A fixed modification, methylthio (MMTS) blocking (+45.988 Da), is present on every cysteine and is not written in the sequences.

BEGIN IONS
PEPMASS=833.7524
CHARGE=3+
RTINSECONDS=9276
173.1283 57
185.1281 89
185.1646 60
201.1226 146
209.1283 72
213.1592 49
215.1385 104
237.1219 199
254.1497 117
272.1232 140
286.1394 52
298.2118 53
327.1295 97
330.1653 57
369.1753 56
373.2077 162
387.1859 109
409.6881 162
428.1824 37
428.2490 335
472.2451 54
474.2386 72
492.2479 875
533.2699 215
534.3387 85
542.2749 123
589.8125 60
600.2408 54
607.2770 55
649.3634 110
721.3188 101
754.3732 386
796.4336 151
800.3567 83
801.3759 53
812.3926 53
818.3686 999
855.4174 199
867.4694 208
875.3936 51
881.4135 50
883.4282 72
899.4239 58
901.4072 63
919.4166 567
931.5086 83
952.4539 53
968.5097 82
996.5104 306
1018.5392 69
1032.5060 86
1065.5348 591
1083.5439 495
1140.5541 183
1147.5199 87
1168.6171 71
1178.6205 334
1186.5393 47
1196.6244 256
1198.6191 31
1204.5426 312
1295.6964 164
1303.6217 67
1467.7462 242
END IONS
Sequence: IALVHDFAESLVGDITPNDPM(ox)TK, secure
Molecular formula: C110H175N27O37S
Monoisotopic mass: 2498.2363 Da
Explained intensity: 86%
Cleavages seen: 17 of 22
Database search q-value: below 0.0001
Protein's organism: Saccharomyces cerevisiae
Precursor neutral mass: 2498.235 Da
Identified fragments:
  173.1283 internal SL-CO
  185.1281 b2
  185.1646 internal LV-CO
  201.1226 internal SL
  213.1592 internal LV
  215.1385 internal IT
  272.1232 internal VGD
  286.1394 internal GDI
  298.2118 b3
  327.1295 internal PND
  330.1653 internal ESL
  387.1859 internal GDIT
  409.6881 y7++
  428.2490 y4-CH4SO
  474.2386 y4-H2O
  492.2479 y4
  533.2699 b10-H2O++
  534.3387 b5
  542.2749 b10++
  589.8125 b11-H2O++
  607.2770 y5
  649.3634 b6
  721.3188 y6
  754.3732 y7-CH4SO
  796.4336 b7
  800.3567 y7-H2O
  818.3686 y7
  855.4174 y8-CH4SO
  867.4694 b8
  901.4072 y8-H2O
  919.4166 y8
  996.5104 b9
  1032.5060 y9
  1065.5348 b10-H2O
  1083.5439 b10
  1140.5541 y11-CH4SO
  1147.5199 y10
  1178.6205 b11-H2O
  1186.5393 y11-H2O
  1196.6244 b11
  1204.5426 y11
  1295.6964 b12
  1303.6217 y12
  1467.7462 b14

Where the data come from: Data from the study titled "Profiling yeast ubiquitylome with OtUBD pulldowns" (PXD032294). This sample is of Saccharomyces cerevisiae origin. Sample details: material: whole cell lysate, affinity pulldown eluate; medium: YPD; time: mid-exponential phase. The peptides come from proteins digested with trypsin. Source instrument: Q Exactive.